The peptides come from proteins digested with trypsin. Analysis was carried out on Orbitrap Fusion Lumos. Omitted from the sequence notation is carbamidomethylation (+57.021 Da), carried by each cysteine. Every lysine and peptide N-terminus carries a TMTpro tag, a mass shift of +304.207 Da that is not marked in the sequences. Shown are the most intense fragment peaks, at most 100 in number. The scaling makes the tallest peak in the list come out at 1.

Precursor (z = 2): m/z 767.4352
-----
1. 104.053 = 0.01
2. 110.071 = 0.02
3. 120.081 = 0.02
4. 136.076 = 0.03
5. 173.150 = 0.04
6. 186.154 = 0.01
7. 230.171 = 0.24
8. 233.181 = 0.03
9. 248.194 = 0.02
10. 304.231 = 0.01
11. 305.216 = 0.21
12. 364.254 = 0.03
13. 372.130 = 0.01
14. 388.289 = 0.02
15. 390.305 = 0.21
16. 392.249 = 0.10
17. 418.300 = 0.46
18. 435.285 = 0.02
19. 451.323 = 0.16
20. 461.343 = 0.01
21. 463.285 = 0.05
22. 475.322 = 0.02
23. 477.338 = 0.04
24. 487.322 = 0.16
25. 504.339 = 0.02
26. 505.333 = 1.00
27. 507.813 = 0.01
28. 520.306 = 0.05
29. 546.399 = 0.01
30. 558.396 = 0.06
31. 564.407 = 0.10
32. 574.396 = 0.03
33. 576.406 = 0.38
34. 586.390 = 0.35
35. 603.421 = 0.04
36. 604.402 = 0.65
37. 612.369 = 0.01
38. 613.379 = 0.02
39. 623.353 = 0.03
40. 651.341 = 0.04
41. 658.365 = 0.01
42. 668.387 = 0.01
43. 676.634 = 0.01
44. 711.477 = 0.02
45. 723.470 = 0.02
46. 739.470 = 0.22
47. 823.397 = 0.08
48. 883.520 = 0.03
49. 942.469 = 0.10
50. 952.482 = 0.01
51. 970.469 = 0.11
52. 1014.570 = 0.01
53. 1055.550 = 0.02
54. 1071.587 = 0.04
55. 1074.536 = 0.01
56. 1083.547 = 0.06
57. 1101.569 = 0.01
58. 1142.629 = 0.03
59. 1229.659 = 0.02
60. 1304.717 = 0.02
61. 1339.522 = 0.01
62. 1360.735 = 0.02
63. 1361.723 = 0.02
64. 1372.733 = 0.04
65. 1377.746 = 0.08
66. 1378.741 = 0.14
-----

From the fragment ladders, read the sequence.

The uncharged mass of the precursor at m/z 767.4352 (2+) is 1532.856 Da.

The y ladder begins at 19.018 (water plus a proton) and is read from the C-terminus:
y1 451.323: +432.305 = K(+304.21)
y2 564.407: +113.084 = L/I
y3 711.477: +147.070 = F
y5 883.520: +172.043 = a gap that could be D + G
y6 1014.570: +131.050 = M
y7 1071.587: +57.017 = G
y8 1142.629: +71.042 = A
From the last y ion up to MH+: 391.23 = S with the terminal +304.21

We read the b series from the N-terminus, starting from a proton (1.007):
b1 392.249: +391.242 = S with the terminal +304.21
b2 463.285: +71.036 = A
b3 520.306: +57.021 = G
b4 651.341: +131.035 = M
b6 823.397: +172.056 = a gap that could be D + G
b7 970.469: +147.072 = F
b8 1083.547: +113.078 = L/I
Step from the final b ion to the whole peptide (MH+ - H2O): 432.31 = K(+304.21)

So far the sequence reads SAGM<gap 172.056>FLK, with masses in place of the unread parts. Any L could be I.

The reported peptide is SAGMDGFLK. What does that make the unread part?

172.056 Da is DG, whose residues add up to 172.048.
Calculated mass 1532.852 Da; observed 1532.856 Da.

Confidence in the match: almost certain
Assignments: 104.053 [Imm-M]; 120.081 [Imm-F]; 305.216 [tag ion]; 364.254 [a(1)]; 392.249 [b(1)]; 435.285 [a(2)]; 451.323 [y(1)]; 463.285 [b(2)]; 520.306 [b(3)]; 546.399 [y(2)-H2O]; 564.407 [y(2)]; 623.353 [a(4)]; 651.341 [b(4)]; 711.477 [y(3)]; 823.397 [b(6)]; 883.520 [y(5)]; 942.469 [a(7)]; 970.469 [b(7)]; 1014.570 [y(6)]; 1055.550 [a(8)]; 1071.587 [y(7)]; 1083.547 [b(8)]; 1142.629 [y(8)]